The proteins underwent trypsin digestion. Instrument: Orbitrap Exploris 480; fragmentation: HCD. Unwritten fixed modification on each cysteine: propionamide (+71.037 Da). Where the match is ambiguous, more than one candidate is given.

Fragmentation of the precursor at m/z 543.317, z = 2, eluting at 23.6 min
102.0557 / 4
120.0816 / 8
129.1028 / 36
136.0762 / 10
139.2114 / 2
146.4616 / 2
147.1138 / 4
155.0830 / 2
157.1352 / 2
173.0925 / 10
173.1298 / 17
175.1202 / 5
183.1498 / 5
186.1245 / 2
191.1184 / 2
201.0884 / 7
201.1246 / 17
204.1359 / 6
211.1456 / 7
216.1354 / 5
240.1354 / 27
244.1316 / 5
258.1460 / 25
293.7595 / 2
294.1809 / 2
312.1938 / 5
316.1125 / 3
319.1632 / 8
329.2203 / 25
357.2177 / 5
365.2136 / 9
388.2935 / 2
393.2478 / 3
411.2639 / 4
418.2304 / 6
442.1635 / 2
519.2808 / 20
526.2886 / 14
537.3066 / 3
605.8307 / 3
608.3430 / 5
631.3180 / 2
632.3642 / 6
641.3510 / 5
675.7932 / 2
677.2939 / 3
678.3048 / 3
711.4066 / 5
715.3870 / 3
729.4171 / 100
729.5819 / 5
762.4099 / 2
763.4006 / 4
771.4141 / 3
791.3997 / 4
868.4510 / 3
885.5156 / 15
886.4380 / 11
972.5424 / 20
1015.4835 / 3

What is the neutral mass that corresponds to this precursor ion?
Result 1084.619 Da; calc: (m/z − 1.00728) × 2.

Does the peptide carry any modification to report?
Yes, as follows: deamidation on N9.

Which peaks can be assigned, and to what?
147.1138 (y(1) +K); 204.1359 (y(2) +G); 319.1632 (y(3) +N[+0.9840]); 418.2304 (y(4) +V); 519.2808 (y(5) +T); 632.3642 (y(6) +I); 729.4171 (y(7) +P); 365.2136 (y(7) 2+); 885.5156 (y(9) +GV); 972.5424 (y(10) +S); 201.1246 (b(2) +IS); 258.1460 (b(3) +G); 357.2177 (b(4) +V); 129.1028 (y(1)-H2O); 186.1245 (y(2)-H2O); 711.4066 (y(7)-H2O); 240.1354 (b(3)-H2O); 173.1298 (a(2)); 329.2203 (a(4)); 183.1498 (internal PI-CO); 211.1456 (internal PI); 244.1316 (internal SGV); 294.1809 (internal PIT-H2O); 312.1938 (internal PIT); 411.2639 (internal VPIT); 526.2886 (internal PITVN[+0.9840])

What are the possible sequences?
- ISGVPITVN[+0.9840]GK (99%)

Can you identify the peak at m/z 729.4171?
The signal at m/z 729.4171 is annotated y(7): the last 7 residues (PITVNGK), charge 1+.